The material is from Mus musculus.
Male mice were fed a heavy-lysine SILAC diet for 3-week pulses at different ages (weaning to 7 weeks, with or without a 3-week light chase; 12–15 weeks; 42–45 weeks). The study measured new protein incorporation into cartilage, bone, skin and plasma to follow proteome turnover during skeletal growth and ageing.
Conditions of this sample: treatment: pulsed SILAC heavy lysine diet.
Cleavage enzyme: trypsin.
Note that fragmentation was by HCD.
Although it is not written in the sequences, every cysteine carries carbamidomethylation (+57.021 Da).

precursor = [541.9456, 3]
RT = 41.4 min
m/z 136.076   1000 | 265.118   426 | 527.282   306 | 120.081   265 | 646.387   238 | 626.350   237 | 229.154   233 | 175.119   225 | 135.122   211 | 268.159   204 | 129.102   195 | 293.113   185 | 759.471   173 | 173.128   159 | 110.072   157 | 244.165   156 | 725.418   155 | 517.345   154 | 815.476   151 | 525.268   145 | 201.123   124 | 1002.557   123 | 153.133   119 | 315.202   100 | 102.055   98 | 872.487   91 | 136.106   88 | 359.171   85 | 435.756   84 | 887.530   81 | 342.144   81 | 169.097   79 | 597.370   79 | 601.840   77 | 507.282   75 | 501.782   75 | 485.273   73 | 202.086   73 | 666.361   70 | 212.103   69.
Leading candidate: YEESLDQLETLKR (prob. 0.99)
Modified residues: none; Monoisotopic mass: 1622.8152 Da; Precursor error: -0.1 ppm; Cleavage: one end was not made by the enzyme; Order not fixed by the main ion series: Y1-E2, S4-L5, T10-K12
Peak labels:
- y1+, 175.119
- y4+, 517.345
- y5+, 646.387
- y6+, 759.471
- y7+, 887.530
- y8+, 1002.557
- y8++, 501.782
- y10++, 601.840
- y11++, 666.361
- b2+, 293.113
- y7-NH3++, 435.756
- a2+, 265.118
- SL-CO internal, 173.128
- SL internal, 201.123
- imm E, 102.055
- imm Y, 136.076